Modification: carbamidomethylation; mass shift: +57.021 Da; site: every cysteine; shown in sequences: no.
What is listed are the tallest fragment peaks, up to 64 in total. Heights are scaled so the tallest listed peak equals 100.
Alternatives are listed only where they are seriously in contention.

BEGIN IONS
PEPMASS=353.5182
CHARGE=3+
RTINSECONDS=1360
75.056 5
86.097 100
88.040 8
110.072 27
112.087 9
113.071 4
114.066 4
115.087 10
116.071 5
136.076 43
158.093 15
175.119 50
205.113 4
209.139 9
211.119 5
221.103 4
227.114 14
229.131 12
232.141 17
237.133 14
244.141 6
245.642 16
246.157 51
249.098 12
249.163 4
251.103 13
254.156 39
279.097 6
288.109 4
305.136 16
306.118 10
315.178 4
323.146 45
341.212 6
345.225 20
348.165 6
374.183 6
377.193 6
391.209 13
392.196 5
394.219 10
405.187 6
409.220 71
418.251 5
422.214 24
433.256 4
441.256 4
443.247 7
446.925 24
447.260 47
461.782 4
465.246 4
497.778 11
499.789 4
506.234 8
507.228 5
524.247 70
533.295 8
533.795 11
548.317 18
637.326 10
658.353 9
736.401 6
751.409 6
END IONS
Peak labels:
* 175.119 = y(1) +R
* 246.157 = y(2) +A
* 409.220 = y(3) +Y
* 205.113 = y(3)²⁺
* 524.247 = y(4) +D
* 637.326 = y(5) +I
* 736.401 = y(6) +V
* 323.146 = b(3) +GQH
* 422.214 = b(4) +V
* 229.131 = y(2)-NH3
* 391.209 = y(3)-H2O
* 392.196 = y(3)-NH3
* 506.234 = y(4)-H2O
* 305.136 = b(3)-H2O
* 306.118 = b(3)-NH3
* 405.187 = b(4)-NH3
* 158.093 = a(2)
* 394.219 = a(4)
* 209.139 = int HV-CO
* 237.133 = int HV
* 251.103 = int DY-CO
* 279.097 = int DY
* 465.246 = int HVID
* 86.097 = imm L/I
* 88.040 = imm D
* 110.072 = imm H
* 112.087 = imm R-NH3
* 136.076 = imm Y
Best candidate: GQHVIDYAR
How sure: 99%
Mods: none | Chemical formula: C46H71N15O14 | Calculated mass: 1057.5305 Da | Explained intensity: 64% | Backbone bonds with an ion: 6 of 8 | Source protein: Malate synthase G (glcB, A0A102LK76) | Protein positions: 162-170 | Measured neutral mass: 1057.533 Da | Residues whose order the peaks leave open: G1-H3

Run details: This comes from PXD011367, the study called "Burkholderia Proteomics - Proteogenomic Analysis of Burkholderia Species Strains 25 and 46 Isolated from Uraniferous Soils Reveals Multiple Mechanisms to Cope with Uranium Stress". Sample: Burkholderia sp. H5.7(2011). The peptides result from digestion with trypsin. These spectra were measured on Q Exactive.